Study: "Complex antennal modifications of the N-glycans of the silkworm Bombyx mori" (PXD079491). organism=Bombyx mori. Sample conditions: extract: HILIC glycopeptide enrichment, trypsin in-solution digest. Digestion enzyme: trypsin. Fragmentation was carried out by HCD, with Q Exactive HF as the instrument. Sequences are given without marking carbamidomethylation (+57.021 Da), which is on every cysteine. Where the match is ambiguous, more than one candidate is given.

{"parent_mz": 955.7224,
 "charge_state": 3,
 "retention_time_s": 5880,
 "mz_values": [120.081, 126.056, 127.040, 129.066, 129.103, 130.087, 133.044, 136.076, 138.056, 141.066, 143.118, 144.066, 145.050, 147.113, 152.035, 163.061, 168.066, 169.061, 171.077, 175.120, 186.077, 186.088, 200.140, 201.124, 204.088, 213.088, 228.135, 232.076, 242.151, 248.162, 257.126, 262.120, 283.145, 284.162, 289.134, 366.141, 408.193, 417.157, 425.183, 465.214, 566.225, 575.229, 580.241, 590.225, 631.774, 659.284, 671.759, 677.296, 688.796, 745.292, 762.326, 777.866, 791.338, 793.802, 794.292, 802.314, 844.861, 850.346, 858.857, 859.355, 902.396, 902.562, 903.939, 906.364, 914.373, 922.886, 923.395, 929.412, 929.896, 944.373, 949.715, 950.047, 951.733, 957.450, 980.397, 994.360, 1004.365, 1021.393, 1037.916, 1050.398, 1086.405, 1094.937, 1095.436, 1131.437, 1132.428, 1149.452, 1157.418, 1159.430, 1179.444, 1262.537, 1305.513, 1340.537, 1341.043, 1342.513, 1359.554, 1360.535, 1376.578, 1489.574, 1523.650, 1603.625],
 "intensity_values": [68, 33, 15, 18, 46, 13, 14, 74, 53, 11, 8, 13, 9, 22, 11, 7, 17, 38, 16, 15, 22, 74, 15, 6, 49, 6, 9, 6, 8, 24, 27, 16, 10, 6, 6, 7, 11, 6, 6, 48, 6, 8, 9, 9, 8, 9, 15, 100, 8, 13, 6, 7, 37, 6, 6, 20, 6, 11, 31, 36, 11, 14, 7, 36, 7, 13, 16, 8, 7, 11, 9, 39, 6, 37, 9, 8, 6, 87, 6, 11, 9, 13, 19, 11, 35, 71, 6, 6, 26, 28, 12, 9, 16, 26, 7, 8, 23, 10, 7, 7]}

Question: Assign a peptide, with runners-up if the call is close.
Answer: GQACDTCKEEYFNLQDDNPDGCTK
Estimated probability: 0.99

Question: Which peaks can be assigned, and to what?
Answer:
y6 677.296
y9 1021.393
Y immonium 136.076
b2 186.088
y10 1149.452
F immonium 120.081
y4 465.214
y1-18 129.103
precursor-17^3 950.047
b2-17 169.061
y7 791.338
b14^2 iso1 859.355
y8 906.364
y10-17 1132.428
b14^2 858.857
y11 1262.537
b3 257.126
b10 1179.444
b11 1342.513
y2 248.162
y12 1376.578
y1 147.113
b13^2 802.314
b18^2 iso1 1095.436
b15^2 iso1 923.395
internal FN 262.120
y22^2 iso1 1341.043
internal NL-28 200.140
b11^2 671.759
C(cam) immonium 133.044
b12^2 745.292
b15^2 922.886
y1-17 130.087
b18^2 1094.937
y10-18 1131.437
b9 1050.398
y3 408.193
b14-17^2 850.346
b12 1489.574
precursor-18^3 949.715
b16^2 980.397
internal NL 228.135
y6-18 659.284
b10^2 590.225
y22^2 1340.537
y5 580.241
y11^2 631.774
internal LQ 242.151
y12^2 688.796
y10^2 575.229
b15-17^2 914.373
b13 1603.625
y13 1523.650
y12-17 1359.554
y13^2 762.326
internal CK 289.134
y10-18^2 566.225
y9-17 1004.365
internal AC 232.076
b13-17^2 793.802
b4 417.157
internal PD 213.088
internal YFN 425.183
b17^2 1037.916

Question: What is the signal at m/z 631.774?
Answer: That's y11^2 at m/z 631.774, in other words the last 11 residues (LQDDNPDGCTK), charge 2+.

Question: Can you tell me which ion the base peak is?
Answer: m/z: 677.296 | Ion: y6 | Description: the last 6 residues (PDGCTK), charge 1+

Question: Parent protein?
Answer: Laminin subunit alpha (A0A8R2LYW9), residues 1540 to 1563.